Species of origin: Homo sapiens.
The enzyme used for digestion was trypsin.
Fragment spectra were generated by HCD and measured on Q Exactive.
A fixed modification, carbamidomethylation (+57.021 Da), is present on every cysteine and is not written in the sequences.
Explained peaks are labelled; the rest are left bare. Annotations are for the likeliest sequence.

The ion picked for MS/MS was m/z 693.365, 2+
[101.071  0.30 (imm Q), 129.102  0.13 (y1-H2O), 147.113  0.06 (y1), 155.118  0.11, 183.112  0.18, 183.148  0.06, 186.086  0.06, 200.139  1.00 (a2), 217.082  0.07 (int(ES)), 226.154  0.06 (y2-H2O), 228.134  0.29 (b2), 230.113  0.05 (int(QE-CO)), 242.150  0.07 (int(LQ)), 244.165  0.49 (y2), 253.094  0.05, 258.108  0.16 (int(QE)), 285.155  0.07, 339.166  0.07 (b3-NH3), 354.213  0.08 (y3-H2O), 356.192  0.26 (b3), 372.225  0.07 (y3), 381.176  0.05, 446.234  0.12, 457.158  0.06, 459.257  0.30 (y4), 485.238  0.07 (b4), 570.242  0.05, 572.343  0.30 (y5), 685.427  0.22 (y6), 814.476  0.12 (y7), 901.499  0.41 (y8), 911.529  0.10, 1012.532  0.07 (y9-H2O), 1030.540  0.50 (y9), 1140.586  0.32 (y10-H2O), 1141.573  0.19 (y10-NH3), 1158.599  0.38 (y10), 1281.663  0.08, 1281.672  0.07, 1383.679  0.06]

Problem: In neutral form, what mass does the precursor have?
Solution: 1384.715 Da. Working: subtract the proton mass 1.00728 from the m/z, then multiply by 2.

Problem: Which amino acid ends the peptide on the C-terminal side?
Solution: K, lysine.

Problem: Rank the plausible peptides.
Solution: NLQESEILSQPK, 0.99

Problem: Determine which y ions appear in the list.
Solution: y1, y2, y3, y4, y5, y6, y7, y8, y9 and y10.

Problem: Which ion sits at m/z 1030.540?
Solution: Ion: y9. m/z: 1030.540. Corresponds to the last 9 residues (ESEILSQPK), charge 1+.